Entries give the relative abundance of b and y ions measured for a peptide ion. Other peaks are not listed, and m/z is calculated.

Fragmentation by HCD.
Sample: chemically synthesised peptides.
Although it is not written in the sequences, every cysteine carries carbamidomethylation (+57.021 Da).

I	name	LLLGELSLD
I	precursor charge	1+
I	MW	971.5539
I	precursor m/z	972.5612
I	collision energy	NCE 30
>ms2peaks
227.175 | 0.86 b2+
247.129 | 0.12 y2+
334.161 | 0.16 y3+
340.259 | 0.24 b3+
397.281 | 0.18 b4+
526.324 | 1.00 b5+
639.408 | 0.22 b6+
726.440 | 0.28 b7+
746.393 | 0.11 y7+

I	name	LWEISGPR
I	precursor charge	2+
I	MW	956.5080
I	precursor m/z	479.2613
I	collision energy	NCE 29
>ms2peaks
272.172 | 0.27 y2+
300.171 | 0.25 b2+
329.193 | 0.07 y3+
416.225 | 0.21 y4+
422.719 | 0.02 y7++
429.213 | 0.07 b3+
529.309 | 0.31 y5+
658.352 | 1.00 y6+
844.431 | 0.19 y7+

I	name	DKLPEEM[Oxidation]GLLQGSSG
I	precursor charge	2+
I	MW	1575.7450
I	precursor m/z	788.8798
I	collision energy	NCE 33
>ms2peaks
163.071 | 1.00 y2+
244.129 | 0.62 b2+
250.103 | 0.17 y3+
307.125 | 0.10 y4+
357.213 | 0.75 b3+
430.197 | 0.04 b7++
435.183 | 0.33 y5+
454.266 | 0.03 b4+
458.708 | 0.07 b8++
515.250 | 0.13 b9++
548.267 | 0.16 y6+
571.792 | 0.05 b10++
583.309 | 0.11 b5+
635.821 | 0.05 b11++
661.352 | 0.02 y7+
664.332 | 0.08 b12++
707.848 | 0.02 b13++
712.351 | 0.12 b6+
718.373 | 0.01 y8+
751.364 | 0.02 b14++
859.387 | 0.08 b7+
865.408 | 0.02 y9+
916.408 | 0.20 b8+
1029.492 | 0.41 b9+
1142.576 | 0.26 b10+
1220.546 | 0.06 y12+
1270.635 | 0.10 b11+
1327.656 | 0.03 b12+
1333.630 | 0.01 y13+